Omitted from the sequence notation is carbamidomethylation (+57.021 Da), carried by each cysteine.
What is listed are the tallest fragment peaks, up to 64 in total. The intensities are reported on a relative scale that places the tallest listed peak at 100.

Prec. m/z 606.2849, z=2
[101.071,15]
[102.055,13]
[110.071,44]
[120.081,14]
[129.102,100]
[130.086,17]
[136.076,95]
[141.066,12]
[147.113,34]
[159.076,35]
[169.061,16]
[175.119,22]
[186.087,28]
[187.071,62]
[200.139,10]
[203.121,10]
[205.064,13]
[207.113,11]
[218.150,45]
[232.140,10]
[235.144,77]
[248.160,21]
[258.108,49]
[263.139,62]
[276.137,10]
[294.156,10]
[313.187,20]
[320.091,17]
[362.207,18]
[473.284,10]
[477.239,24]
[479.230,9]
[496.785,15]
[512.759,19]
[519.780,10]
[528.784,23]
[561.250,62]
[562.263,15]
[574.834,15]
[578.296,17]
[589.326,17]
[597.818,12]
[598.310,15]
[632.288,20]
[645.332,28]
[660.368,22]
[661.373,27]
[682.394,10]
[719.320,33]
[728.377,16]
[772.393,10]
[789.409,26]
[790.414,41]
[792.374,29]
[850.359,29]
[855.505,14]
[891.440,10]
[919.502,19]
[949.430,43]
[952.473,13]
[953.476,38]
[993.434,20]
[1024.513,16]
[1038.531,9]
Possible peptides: {"YVVMSAPSKDD": "99%"}
Modifications: none | Chemical formula: C52H82N12O19S | Precursor error: +1.0 ppm | Cleavages seen: 5 of 10 | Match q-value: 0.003 | Termini: one end was not made by the enzyme
Ion assignments:
[101.071,15] ?
[102.055,13] ?
[110.071,44] ?
[120.081,14] ?
[129.102,100] ?
[130.086,17] ?
[136.076,95] imm. Y
[141.066,12] ?
[147.113,34] ?
[159.076,35] ?
[169.061,16] ?
[175.119,22] ?
[186.087,28] ?
[187.071,62] ?
[200.139,10] ?
[203.121,10] ?
[205.064,13] ?
[207.113,11] ?
[218.150,45] ?
[232.140,10] ?
[235.144,77] a2
[248.160,21] ?
[258.108,49] ?
[263.139,62] b2
[276.137,10] ?
[294.156,10] ?
[313.187,20] int. PSK
[320.091,17] ?
[362.207,18] b3
[473.284,10] ?
[477.239,24] ?
[479.230,9] ?
[496.785,15] ?
[512.759,19] ?
[519.780,10] ?
[528.784,23] ?
[561.250,62] y5
[562.263,15] b5-18
[574.834,15] ?
[578.296,17] ?
[589.326,17] ?
[597.818,12] ?
[598.310,15] ?
[632.288,20] y6
[645.332,28] ?
[660.368,22] ?
[661.373,27] ?
[682.394,10] ?
[719.320,33] y7
[728.377,16] ?
[772.393,10] ?
[789.409,26] ?
[790.414,41] ?
[792.374,29] ?
[850.359,29] y8
[855.505,14] ?
[891.440,10] ?
[919.502,19] ?
[949.430,43] y9
[952.473,13] ?
[953.476,38] ?
[993.434,20] ?
[1024.513,16] ?
[1038.531,9] ?

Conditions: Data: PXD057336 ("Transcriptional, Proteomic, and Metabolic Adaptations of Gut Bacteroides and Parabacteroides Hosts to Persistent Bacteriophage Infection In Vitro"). The protease used was trypsin. MS2 spectra: HCD, acquired on Orbitrap Exploris 480.